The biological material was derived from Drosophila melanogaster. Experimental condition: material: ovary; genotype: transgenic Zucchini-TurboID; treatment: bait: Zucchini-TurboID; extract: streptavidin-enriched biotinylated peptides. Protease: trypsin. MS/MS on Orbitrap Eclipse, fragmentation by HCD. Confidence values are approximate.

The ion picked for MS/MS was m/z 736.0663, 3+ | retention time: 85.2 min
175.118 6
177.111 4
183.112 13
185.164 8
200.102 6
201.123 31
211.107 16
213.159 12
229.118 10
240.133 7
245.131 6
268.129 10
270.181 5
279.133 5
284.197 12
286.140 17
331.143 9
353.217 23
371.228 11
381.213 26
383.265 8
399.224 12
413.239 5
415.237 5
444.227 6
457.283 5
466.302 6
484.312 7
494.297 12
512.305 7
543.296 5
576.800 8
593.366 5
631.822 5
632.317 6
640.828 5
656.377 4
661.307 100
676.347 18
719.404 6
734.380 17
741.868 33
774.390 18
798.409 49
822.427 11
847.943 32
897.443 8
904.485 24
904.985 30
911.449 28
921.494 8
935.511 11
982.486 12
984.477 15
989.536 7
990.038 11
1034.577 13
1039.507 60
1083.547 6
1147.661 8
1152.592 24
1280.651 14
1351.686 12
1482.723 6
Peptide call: EVGLLVIMAQIGAHIPAASC[Carbamidomethyl]R [0.99]
PTMs: carbamidomethylation on C20 | Molecular formula: C96H164N28O27S2 | Calculated monoisotopic mass: 2205.1762 Da | Share of listed intensity explained: 84% | Protein's organism: Drosophila melanogaster
Fragment matches: 175.118 y1, 185.164 int. LV-CO, 200.102 int. AQ, 201.123 a2, 211.107 b2-H2O, 213.159 int. LV, 229.118 b2, 240.133 int. PAA, 245.131 int. IM, 268.129 b3-H2O, 270.181 int. VGL, 284.197 int. GLL, 286.140 b3, 331.143 int. MAQ, 353.217 int. IPAA, 371.228 a4, 381.213 b4-H2O, 383.265 int. VGLL, 399.224 b4, 415.237 int. VIMA, 444.227 int. IMAQ, 457.283 int. LVIM, 484.312 a5, 494.297 b5-H2O, 512.305 b5, 576.800 y11²⁺, 593.366 b6-H2O, 631.822 y12-H2O²⁺, 632.317 y12-NH3²⁺, 640.828 y12²⁺, 661.307 y6, 676.347 y13²⁺, 741.868 y14²⁺, 774.390 y7, 798.409 y15²⁺, 847.943 y16²⁺, 904.485 y17²⁺, 904.985 y17²⁺ isotope, 911.449 y8, 982.486 y9, 989.536 y19²⁺, 990.038 y19²⁺ isotope, 1039.507 y10, 1152.592 y11, 1280.651 y12, 1351.686 y13, 1482.723 y14